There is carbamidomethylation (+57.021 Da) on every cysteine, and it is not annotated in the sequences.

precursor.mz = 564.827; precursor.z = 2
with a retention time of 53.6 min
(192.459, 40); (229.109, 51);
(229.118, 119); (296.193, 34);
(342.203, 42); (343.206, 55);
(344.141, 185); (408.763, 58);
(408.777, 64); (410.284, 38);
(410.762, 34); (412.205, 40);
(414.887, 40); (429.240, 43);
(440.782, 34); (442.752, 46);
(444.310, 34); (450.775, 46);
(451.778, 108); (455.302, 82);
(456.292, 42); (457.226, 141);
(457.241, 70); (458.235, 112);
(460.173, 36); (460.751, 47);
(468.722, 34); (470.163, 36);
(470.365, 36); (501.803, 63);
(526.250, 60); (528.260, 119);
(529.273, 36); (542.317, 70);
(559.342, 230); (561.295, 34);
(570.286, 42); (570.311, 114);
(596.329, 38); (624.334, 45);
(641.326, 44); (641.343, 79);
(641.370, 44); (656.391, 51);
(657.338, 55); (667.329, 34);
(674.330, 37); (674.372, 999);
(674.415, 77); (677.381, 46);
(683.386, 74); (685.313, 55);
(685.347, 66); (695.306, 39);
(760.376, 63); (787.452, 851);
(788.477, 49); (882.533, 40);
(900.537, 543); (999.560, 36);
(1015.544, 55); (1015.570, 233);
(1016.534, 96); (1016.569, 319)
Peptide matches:
1) LDLLDDLIAK, very high
Calculated monoisotopic mass: 1127.6438 Da; Intensity explained: 55%; Bond coverage: 6 of 9; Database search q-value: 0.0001; Protein match: M28-family zinc peptidase (CCNA_03205, A0A0H3CE84); Protein positions: 421-430; Species: Caulobacter vibrioides; Measured neutral mass: 1127.639 Da; Order not shown by the fragments: L7-K10
Peak annotations: 674.37 [y6]; 787.45 [y7]; 900.54 [y8]; 1015.57 [y9]; 559.34 [y5]; 457.23 [DLLD internal]; 229.12 [b2]; 570.31 [b5]; 542.32 [y5-NH3]; 685.35 [b6]; 657.34 [y6-NH3]; 450.78 [y8^2]; 342.20 [b3]; 882.53 [y8-H2O]; 667.33 [b6-H2O]; 444.31 [y4]

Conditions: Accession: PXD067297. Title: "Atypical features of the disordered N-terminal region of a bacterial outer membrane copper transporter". Sample: Caulobacter vibrioides NA1000. Sample conditions: strain: NA1000; medium: PYE. Peptides were produced with trypsin as the protease. The peptides were measured on timsTOF Pro.